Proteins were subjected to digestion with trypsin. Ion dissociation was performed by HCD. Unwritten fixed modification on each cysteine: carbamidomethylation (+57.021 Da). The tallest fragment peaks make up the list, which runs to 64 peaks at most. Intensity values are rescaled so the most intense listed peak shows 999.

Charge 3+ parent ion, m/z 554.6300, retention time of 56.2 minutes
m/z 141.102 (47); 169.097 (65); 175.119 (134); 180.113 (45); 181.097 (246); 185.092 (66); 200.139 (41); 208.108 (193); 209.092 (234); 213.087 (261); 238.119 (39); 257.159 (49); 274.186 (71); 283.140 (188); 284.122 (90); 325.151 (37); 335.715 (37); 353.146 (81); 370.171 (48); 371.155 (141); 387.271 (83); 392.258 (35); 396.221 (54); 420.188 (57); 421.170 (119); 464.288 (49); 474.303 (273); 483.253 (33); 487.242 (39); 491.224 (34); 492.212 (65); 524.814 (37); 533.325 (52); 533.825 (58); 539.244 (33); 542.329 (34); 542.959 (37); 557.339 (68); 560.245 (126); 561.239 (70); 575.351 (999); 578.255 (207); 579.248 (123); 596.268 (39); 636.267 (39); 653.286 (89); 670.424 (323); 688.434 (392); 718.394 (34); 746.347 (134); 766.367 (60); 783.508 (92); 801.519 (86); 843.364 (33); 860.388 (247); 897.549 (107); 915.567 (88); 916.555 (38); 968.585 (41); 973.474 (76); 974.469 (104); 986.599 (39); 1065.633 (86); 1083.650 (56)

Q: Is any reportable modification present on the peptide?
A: The answer is yes: cyclisation to pyroglutamate on the N-terminus.

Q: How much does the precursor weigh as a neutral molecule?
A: 1660.868 Da, from (m/z − 1.00728) × 3.

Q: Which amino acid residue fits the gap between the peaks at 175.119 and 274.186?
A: The gap is 99.067, which matches valine (V), residue mass 99.068.

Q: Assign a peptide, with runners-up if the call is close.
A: [Gln->pyro-Glu]-QPPDASPANLLTSLVR, 0.90

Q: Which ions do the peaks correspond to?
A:
internal PA-CO	141.10
internal PA	169.10
y1+	175.12
a2+	181.10
internal SP	185.09
b2+	209.09
internal PD	213.09
y2-NH3+	257.16
y2+	274.19
internal PAN	283.14
internal PDA	284.12
y6-H2O++	335.72
internal SPAN	370.17
internal PDAS	371.16
y3+	387.27
y7-H2O++	392.26
internal PANL	396.22
b4+	421.17
y4+	474.30
b5+	492.21
y10-H2O++	533.33
y10-H2O++ iso1	533.83
internal PDASPA	539.24
y10++	542.33
y5-H2O+	557.34
y5+	575.35
y6-H2O+	670.42
y6+	688.43
y14-H2O++	718.39
y7-H2O+	783.51
y7+	801.52
b9-H2O+	843.36
y8-H2O+	897.55
y8+	915.57
y9-H2O+	968.59
b10+	974.47
y9+	986.60
y10-H2O+	1065.63
y10+	1083.65

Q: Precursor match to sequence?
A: The m/z should be 554.6334 in theory, so the error is -6.2 ppm.

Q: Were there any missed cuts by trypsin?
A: No missed cleavages.

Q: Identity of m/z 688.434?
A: m/z: 688.434 | Ion: y6+ | Description: the last 6 residues (LTSLVR), charge 1+

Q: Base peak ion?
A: That's y5+ at m/z 575.351, in other words the last 5 residues (TSLVR), charge 1+.